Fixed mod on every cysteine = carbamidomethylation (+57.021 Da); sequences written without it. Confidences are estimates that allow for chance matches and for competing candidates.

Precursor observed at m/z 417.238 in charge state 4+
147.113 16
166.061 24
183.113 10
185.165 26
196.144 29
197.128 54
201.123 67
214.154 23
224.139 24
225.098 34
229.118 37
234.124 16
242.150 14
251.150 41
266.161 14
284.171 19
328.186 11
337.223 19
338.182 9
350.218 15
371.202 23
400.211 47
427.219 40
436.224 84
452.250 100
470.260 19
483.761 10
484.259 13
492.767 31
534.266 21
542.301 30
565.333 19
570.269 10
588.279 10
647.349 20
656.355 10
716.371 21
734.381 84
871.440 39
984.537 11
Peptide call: QLLDIVIHSLYSHK [99%]
Modifications: none; Chemical formula: C77H124N20O21; Monoisotopic mass: 1664.9250 Da; Backbone bonds with an ion: 12 of 13; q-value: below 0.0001; Source protein: Chaperone protein HtpG (htpG, P61184); Neutral mass: 1664.923 Da; Order not shown by the fragments: Q1-L2
Peak annotations:
b4-18 452.250
y7^2+ 436.224
y6 734.381
internal-SL 201.123
internal-IH 251.150
y7-18^2+ 427.219
y7 871.440
internal-LD 229.118
internal-HS 225.098
y8^2+ 492.767
y9^2+ 542.301
b2-18 224.139
a2 214.154
y3 371.202
y6-18 716.371
y4 534.266
y5 647.349
b3-18 337.223
b5-18 565.333
y2 284.171
b4 470.260
y1 147.113
internal-VIH 350.218
y2-18 266.161
b2 242.150
internal-DIV 328.186
y11^2+ 656.355
y8-18^2+ 483.761
internal-SL-18 183.113
internal-IHS 338.182

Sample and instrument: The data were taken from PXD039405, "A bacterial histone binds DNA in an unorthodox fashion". The sample: organism: Bdellovibrio bacteriovorus; material: cells; extract: whole cell extract; method: Q Exactive, HCD, 120 min gradient. Proteins were digested with trypsin. Precursor fragmentation: HCD.